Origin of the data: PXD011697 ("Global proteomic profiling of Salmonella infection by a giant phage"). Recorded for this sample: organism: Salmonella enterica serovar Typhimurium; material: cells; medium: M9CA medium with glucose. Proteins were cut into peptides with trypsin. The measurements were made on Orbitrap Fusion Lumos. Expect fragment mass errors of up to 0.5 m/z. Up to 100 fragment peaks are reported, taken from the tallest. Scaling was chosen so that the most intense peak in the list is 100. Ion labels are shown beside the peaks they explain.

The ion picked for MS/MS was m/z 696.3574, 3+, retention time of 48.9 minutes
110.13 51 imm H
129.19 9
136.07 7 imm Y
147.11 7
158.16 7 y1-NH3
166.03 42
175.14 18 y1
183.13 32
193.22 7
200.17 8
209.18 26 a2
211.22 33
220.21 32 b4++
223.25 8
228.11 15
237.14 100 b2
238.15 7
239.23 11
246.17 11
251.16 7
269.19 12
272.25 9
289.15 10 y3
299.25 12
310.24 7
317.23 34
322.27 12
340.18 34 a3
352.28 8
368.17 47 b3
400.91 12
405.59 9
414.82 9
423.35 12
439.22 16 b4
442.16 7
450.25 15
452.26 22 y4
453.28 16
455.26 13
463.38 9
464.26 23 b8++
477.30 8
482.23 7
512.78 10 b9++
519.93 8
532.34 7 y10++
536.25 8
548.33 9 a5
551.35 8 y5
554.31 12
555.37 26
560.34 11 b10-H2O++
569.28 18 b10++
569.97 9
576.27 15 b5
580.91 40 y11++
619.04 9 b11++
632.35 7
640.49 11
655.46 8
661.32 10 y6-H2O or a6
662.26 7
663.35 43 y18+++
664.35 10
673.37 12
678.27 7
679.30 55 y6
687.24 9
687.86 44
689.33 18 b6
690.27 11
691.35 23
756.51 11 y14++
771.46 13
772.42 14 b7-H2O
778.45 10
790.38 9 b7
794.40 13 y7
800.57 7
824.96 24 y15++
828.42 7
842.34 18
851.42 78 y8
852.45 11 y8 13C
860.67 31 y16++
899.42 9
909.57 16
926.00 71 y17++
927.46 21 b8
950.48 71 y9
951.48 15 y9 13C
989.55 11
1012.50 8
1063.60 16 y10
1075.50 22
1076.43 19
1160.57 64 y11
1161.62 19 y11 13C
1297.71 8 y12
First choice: VHMAHITHPLVGDQVYGGR 99%
PTMs: none | Chemical formula: C92H143N29O25S | Calculated mass: 2086.0531 Da | Mass error: -1.3 ppm | Explained intensity: 60% | Bond coverage: 17 of 18